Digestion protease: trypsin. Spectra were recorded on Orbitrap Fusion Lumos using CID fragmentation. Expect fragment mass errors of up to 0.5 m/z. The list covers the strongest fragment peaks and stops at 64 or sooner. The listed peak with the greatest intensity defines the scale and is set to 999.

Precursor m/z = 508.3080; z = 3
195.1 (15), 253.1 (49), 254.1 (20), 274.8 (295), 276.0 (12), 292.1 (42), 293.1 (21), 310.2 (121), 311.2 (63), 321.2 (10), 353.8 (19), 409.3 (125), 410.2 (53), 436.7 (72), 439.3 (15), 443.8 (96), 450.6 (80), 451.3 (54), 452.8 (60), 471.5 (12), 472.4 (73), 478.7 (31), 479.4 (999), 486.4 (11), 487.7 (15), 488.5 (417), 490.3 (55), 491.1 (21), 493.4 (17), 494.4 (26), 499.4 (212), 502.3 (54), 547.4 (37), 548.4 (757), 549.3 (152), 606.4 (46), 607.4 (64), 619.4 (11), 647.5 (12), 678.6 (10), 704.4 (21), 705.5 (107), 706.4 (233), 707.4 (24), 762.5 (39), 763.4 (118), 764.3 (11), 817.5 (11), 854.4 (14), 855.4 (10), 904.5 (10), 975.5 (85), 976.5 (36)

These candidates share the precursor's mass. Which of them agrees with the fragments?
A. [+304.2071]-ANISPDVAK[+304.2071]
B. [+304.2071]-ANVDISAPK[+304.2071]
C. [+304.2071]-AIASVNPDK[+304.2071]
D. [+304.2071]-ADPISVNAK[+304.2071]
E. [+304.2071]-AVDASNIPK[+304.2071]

The peptide is [+304.2071]-ANVDISAPK[+304.2071] (B).

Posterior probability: 0.99
Peak assignments: 274.8 y2++, 310.2 y3++, 409.3 b5++, 443.8 b6-H2O++, 451.3 y1, 452.8 b6++, 479.4 b7-H2O++, 488.5 b7++, 490.3 b2, 491.1 b2 iso1, 548.4 y2, 549.3 y2 iso1, 704.4 b4, 706.4 y4, 707.4 y4 iso1, 817.5 b5, 904.5 b6, 975.5 b7, 976.5 b7 iso1